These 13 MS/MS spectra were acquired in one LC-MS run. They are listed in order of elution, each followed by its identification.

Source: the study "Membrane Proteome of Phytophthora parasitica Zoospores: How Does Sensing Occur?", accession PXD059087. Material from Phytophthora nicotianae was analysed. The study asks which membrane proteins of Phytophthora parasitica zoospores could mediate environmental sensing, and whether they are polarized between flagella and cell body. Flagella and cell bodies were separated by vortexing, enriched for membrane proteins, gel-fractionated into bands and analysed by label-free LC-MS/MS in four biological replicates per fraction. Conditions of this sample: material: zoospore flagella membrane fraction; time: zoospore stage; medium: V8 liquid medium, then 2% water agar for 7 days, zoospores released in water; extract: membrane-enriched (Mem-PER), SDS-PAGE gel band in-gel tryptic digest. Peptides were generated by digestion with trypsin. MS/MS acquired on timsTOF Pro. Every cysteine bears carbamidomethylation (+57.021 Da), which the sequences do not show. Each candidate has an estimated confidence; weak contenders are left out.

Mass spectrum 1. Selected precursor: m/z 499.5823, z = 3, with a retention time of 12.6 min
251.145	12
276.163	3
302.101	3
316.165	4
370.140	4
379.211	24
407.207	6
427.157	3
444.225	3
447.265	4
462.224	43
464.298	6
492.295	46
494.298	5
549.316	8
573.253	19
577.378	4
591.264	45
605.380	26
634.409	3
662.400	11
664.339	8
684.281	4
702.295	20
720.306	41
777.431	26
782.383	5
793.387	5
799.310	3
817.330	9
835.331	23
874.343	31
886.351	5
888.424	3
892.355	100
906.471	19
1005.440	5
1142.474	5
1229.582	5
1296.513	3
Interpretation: LHQLLGDEEGEEK (99%)
Modified residues: none
Precursor error: +6.4 ppm
Backbone bonds with an ion: 7 of 12
Annotated peaks: internal-GDE (302.101) | b3 (379.211) | y4 (462.224) | a4 (464.298) | b4 (492.295) | y5-H2O (573.253) | y5 (591.264) | b5 (605.380) | a6 (634.409) | b6 (662.400) | y6-H2O (702.295) | y6 (720.306) | b7 (777.431) | y7-H2O (817.330) | y7 (835.331) | y8-H2O (874.343) | y8 (892.355) | b8 (906.471) | y9 (1005.440)

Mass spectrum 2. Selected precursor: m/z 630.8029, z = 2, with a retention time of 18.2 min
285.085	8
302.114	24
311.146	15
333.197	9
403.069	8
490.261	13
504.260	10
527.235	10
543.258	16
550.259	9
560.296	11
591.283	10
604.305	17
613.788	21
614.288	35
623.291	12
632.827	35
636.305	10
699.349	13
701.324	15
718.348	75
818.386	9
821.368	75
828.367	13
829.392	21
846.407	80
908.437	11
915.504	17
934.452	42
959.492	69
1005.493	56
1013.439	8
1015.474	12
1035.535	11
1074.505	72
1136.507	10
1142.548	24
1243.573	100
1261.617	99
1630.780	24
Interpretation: WDIQNNTVDR (99%)
Modified residues: none
Precursor error: +1.4 ppm
Backbone bonds with an ion: 5 of 9
Annotated peaks: b2 (302.114) | y4 (490.261) | b4 (543.258) | y5 (604.305) | y6-NH3 (701.324) | y6 (718.348) | y7 (846.407) | y8 (959.492)

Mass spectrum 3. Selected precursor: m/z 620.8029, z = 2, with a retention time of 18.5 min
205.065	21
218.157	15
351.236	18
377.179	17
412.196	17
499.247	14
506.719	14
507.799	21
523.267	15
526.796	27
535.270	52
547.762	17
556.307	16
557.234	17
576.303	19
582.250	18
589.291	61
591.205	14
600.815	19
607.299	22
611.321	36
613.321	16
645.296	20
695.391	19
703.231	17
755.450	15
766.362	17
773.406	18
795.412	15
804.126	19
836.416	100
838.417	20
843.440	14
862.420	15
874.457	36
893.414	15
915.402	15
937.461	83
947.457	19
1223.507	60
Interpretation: GM(+15.99)VTGMIVTCR (90%)
Modified residues: oxidation on M2
Precursor error: +11.2 ppm
Backbone bonds with an ion: 4 of 10
Annotated peaks: b2 (205.065) | y4 (535.270) | y7 (836.416) | y8 (937.461)

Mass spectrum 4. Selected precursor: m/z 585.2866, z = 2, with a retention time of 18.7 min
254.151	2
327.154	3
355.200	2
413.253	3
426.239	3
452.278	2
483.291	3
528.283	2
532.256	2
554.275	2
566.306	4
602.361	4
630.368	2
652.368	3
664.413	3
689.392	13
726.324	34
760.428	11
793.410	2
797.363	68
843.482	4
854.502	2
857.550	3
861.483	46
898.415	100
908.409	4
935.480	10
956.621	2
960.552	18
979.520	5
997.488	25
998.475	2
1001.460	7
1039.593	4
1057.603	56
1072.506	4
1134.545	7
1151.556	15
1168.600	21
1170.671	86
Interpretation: ATVTACDYLR (90%)
Modified residues: only the fixed ones
Precursor error: +3.4 ppm
Backbone bonds with an ion: 4 of 9
Annotated peaks: b3-H2O (254.151) | b4-H2O (355.200) | b5-H2O (426.239) | y5 (726.324) | y6 (797.363) | y7 (898.415) | y8 (997.488)
Looks chimeric with: IPVTASTAIAAR (2+), giving y6 (602.361) | y7 (689.392) | y8 (760.428) | b9 (854.502) | y9 (861.483) | y10 (960.552) | y11 (1057.603)

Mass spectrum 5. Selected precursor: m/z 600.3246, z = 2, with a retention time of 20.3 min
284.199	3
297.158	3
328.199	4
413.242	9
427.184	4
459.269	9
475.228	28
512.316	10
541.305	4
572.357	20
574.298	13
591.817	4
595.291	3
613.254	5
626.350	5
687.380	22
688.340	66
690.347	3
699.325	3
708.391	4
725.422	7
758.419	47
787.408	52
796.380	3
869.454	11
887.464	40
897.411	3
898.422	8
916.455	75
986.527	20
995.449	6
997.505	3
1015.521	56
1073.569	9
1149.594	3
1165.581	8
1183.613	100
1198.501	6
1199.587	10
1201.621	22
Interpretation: ALVEVNVGQDR (99%)
Modified residues: none
Precursor error: +3.4 ppm
Backbone bonds with an ion: 6 of 10
Annotated peaks: b3 (284.199) | b4 (413.242) | y4 (475.228) | b5 (512.316) | y5 (574.298) | parent-NH3 2+ (591.817) | b6 (626.350) | y6 (688.340) | b7-NH3 (708.391) | b7 (725.422) | y7 (787.408) | y8 (916.455) | y9-H2O (997.505) | y9 (1015.521)

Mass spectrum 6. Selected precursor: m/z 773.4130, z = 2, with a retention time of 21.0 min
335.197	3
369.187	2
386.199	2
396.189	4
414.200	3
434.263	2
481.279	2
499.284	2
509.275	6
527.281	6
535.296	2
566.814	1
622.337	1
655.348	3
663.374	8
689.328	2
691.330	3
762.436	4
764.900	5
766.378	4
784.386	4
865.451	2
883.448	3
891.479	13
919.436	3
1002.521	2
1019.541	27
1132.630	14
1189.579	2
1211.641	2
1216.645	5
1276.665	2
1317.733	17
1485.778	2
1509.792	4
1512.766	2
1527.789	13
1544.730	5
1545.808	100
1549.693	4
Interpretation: EVGGAIQEVQTVSTK (99%)
Modified residues: none
Precursor error: +4.4 ppm
Backbone bonds with an ion: 7 of 14
Annotated peaks: y3 (335.197) | b5-H2O (396.189) | b5 (414.200) | y4 (434.263) | b6-H2O (509.275) | b6 (527.281) | y10 2+ (566.814) | y12-NH3 2+ (622.337) | b7 (655.348) | y6 (663.374) | y7 (762.436) | parent-NH3 2+ (764.900) | b8-H2O (766.378) | b8 (784.386) | b9-H2O (865.451) | b9 (883.448) | y8 (891.479) | y9-NH3 (1002.521) | y9 (1019.541) | y10 (1132.630) | b12 (1211.641) | parent (1545.808)

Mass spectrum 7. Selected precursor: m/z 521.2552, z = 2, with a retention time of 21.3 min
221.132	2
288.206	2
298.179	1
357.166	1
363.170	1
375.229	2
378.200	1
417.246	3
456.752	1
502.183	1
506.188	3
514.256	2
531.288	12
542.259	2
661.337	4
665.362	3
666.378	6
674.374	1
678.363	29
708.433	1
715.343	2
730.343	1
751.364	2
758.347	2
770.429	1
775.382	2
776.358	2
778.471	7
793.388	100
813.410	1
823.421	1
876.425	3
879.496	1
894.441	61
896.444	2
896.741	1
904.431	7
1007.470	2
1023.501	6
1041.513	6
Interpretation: FTDFNEIR (99%)
Modified residues: none
Precursor error: +3.0 ppm
Backbone bonds with an ion: 6 of 7
Annotated peaks: a2 (221.132) | y2 (288.206) | y3 (417.246) | internal-DFNE (506.188) | y4-NH3 (514.256) | y4 (531.288) | y5-NH3 (661.337) | y5 (678.363) | y6-H2O (775.382) | y6-NH3 (776.358) | y6 (793.388) | y7-H2O (876.425) | y7 (894.441) | parent (1041.513)

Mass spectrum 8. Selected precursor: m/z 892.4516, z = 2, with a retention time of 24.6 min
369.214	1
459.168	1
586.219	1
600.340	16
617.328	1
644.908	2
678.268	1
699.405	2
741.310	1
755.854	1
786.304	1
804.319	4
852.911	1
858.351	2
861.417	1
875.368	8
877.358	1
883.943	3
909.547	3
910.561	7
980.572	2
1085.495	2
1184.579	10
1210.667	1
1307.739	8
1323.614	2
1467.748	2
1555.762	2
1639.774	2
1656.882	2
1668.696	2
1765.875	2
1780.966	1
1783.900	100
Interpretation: AGTSCPTEAPIVPLNEK (90%)
Modified residues: only the fixed ones
Precursor error: +3.6 ppm
Backbone bonds with an ion: 7 of 16
Annotated peaks: b5-H2O (459.168) | y5 (600.340) | y6 (699.405) | b8-H2O (786.304) | b8 (804.319) | b9 (875.368) | parent-NH3 2+ (883.943) | y8 (909.547) | y9 (980.572) | b11 (1085.495) | b12 (1184.579) | y11 (1210.667) | y12 (1307.739) | y13 (1467.748) | parent (1783.900)

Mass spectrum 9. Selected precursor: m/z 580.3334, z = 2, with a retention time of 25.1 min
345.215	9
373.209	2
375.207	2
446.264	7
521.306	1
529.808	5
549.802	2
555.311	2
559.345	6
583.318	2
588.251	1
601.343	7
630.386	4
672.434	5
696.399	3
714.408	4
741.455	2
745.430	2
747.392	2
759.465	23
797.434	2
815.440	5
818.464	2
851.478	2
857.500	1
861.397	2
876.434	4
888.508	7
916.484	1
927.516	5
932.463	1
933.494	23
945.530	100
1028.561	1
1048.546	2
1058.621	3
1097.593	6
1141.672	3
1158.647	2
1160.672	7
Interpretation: TLGESLLTPTK (99%)
Modified residues: none
Precursor error: +2.3 ppm
Backbone bonds with an ion: 8 of 10
Annotated peaks: y3 (345.215) | y4 (446.264) | y10 2+ (529.808) | y5 (559.345) | b6-H2O (583.318) | y6 (672.434) | b7-H2O (696.399) | b7 (714.408) | y7-H2O (741.455) | y7 (759.465) | y8 (888.508) | y9-H2O (927.516) | y9 (945.530) | y10 (1058.621)

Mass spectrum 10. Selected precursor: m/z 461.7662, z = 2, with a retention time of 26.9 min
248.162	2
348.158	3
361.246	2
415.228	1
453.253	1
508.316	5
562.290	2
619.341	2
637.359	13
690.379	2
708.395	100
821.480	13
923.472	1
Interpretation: TLAEFLTK (99%)
Modified residues: none
Precursor error: +0.8 ppm
Backbone bonds with an ion: 6 of 7
Annotated peaks: y2 (248.162) | internal-AEF (348.158) | y3 (361.246) | parent-NH3 2+ (453.253) | y4 (508.316) | b5 (562.290) | y5 (637.359) | y6-H2O (690.379) | y6 (708.395) | y7 (821.480)

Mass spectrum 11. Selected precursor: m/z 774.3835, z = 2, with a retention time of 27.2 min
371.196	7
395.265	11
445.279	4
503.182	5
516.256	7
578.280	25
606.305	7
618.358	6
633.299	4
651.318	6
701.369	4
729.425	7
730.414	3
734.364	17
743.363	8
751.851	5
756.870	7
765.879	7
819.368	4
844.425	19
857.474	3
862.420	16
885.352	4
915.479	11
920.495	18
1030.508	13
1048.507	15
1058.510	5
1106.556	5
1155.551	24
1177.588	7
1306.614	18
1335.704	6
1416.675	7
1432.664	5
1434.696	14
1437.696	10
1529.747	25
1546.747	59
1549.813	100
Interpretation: IQEFDADGSPVELK (99%)
Modified residues: none
Precursor error: +0.6 ppm
Backbone bonds with an ion: 7 of 13
Annotated peaks: b3 (371.196) | b5 (633.299) | y7 (729.425) | parent-NH3 2+ (765.879) | b7 (819.368) | y8 (844.425) | y9 (915.479) | y10 (1030.508) | y11 (1177.588) | y12 (1306.614) | y13-H2O (1416.675) | y13 (1434.696)

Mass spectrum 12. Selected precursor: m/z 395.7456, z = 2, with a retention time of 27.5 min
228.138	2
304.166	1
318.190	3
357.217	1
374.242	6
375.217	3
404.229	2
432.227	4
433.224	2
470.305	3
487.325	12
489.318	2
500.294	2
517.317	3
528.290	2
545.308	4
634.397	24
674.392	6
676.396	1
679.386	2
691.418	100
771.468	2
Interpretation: VGFLNLK (95%)
Modified residues: none
Precursor error: +2.2 ppm
Backbone bonds with an ion: 4 of 6
Annotated peaks: b3 (304.166) | y3-NH3 (357.217) | y3 (374.242) | internal-GFLN (432.227) | y4-NH3 (470.305) | y4 (487.325) | y5 (634.397) | y6-NH3 (674.392) | y6 (691.418)

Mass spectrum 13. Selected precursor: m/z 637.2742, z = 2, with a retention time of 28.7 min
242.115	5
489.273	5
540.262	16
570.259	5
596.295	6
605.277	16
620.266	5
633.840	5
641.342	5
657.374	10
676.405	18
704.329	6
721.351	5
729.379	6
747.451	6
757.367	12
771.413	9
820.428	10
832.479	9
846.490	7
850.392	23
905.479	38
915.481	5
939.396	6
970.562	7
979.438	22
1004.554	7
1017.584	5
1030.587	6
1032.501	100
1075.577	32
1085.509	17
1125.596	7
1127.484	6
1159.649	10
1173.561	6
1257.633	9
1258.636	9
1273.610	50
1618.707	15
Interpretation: FM(+15.99)EFYAMYR (90%)
Modified residues: oxidation on M2
Precursor error: +2.4 ppm
Backbone bonds with an ion: 3 of 8
Annotated peaks: y4 (540.262) | parent-CH4SO 2+ (605.277) | y6 (850.392) | y7 (979.438)